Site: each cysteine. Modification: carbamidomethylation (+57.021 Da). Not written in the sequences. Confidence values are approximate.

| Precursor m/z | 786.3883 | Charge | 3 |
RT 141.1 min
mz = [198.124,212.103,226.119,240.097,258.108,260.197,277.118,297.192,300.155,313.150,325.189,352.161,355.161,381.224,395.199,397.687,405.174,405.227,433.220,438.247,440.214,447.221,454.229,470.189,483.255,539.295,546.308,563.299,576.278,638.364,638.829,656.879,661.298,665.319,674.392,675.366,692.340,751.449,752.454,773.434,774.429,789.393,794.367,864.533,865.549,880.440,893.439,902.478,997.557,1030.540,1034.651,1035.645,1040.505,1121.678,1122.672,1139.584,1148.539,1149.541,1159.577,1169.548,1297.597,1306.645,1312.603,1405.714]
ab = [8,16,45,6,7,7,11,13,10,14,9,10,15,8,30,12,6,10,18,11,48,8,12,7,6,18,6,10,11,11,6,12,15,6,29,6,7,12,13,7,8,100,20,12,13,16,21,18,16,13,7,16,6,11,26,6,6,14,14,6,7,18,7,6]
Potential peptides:
1) SAPGGIDPQEVFEQLPEEMRK (99%)
Modifications: none
Molecular formula: C102H161N27O35S
Monoisotopic mass: 2356.1369 Da
Precursor error: +2.6 ppm
Cleavages seen: 11 of 20
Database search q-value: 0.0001
Order not fixed by the main ion series: S1-G4, G5-I6, P8-E10, E18-K21
Matched peaks:
y(4)	563.299
y(5)	692.340
y(6)	789.393
y(6)²⁺	395.199
y(7)	902.478
y(8)	1030.540
y(9)	1159.577
y(10)	1306.645
y(11)	1405.714
y(14)²⁺	880.440
b(4)	313.150
b(6)	483.255
b(5)-H2O	352.161
PGG internal	212.103
APG internal	226.119
PGGI internal	325.189
PQE internal	355.161
FEQ internal	405.174
PGGID internal	440.214
IDPQ internal	454.229
DPQE internal	470.189

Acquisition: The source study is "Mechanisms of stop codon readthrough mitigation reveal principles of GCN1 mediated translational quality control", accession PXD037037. Species in the dataset: Caenorhabditis elegans and Homo sapiens. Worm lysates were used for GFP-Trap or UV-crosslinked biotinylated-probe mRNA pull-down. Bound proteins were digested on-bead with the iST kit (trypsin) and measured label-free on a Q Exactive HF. The proteins were cleaved with trypsin. The fragmentation method was HCD, and the measurements were made on Q Exactive HF.